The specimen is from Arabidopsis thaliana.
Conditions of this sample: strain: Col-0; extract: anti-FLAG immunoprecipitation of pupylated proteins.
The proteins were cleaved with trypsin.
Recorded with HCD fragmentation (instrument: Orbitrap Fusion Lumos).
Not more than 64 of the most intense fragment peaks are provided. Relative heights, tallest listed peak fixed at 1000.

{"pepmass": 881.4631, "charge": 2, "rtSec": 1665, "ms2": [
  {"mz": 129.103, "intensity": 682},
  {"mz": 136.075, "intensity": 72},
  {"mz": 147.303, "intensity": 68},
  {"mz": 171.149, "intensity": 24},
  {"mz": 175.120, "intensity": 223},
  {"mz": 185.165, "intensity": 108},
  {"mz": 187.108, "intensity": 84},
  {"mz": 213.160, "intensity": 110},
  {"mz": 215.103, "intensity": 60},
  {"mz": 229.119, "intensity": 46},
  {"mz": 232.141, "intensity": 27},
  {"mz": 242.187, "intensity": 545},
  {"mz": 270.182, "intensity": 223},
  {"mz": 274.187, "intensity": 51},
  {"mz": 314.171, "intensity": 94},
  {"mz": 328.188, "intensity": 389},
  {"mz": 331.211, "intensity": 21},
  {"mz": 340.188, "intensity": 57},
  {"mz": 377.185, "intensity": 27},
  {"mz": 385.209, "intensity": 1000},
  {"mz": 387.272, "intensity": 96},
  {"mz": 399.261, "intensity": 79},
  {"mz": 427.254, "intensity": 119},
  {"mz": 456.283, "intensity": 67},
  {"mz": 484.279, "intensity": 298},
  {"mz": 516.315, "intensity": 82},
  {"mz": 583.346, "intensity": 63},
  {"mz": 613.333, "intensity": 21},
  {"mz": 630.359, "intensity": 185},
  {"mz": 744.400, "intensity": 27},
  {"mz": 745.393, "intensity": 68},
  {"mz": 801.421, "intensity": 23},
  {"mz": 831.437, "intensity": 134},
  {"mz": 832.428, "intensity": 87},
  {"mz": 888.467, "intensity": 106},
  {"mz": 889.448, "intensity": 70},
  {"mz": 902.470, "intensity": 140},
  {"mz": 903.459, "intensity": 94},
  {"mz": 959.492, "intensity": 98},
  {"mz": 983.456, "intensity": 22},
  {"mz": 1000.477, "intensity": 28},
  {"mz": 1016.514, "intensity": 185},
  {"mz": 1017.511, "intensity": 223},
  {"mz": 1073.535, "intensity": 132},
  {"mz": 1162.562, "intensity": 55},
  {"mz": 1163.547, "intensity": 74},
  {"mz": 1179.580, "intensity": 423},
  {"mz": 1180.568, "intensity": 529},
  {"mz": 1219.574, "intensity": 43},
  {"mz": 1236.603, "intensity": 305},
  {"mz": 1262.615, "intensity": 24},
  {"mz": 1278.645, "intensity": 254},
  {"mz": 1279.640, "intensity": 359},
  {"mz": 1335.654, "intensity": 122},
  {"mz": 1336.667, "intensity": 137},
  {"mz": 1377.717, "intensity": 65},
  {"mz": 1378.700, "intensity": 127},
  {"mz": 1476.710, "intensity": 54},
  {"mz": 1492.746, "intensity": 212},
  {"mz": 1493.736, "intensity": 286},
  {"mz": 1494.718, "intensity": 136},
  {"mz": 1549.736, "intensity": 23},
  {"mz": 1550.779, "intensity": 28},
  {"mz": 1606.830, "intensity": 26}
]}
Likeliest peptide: (+57.02)-VLDVVYNASNNELVR
ID confidence: 0.65
Observed mass: 1760.912 Da
Peaks accounted for:
a1	129.10
imm Y	136.08
y1	175.12
internal-LV-CO	185.17
internal-DV-CO	187.11
internal-LV	213.16
internal-DV	215.10
internal-LD	229.12
a2	242.19
b2	270.18
y2	274.19
internal-DVV	314.17
internal-LDV	328.19
internal-VYN	377.19
b3	385.21
y3	387.27
internal-LDVV	427.25
a4	456.28
b4	484.28
y4	516.32
b5	583.35
y5-NH3	613.33
y5	630.36
y6	744.40
y7	831.44
y8	902.47
y9	1016.51
y9 iso1	1017.51
y10-NH3	1162.56
y10	1179.58
y11	1278.65
y11 iso1	1279.64
y12	1377.72
y13	1492.75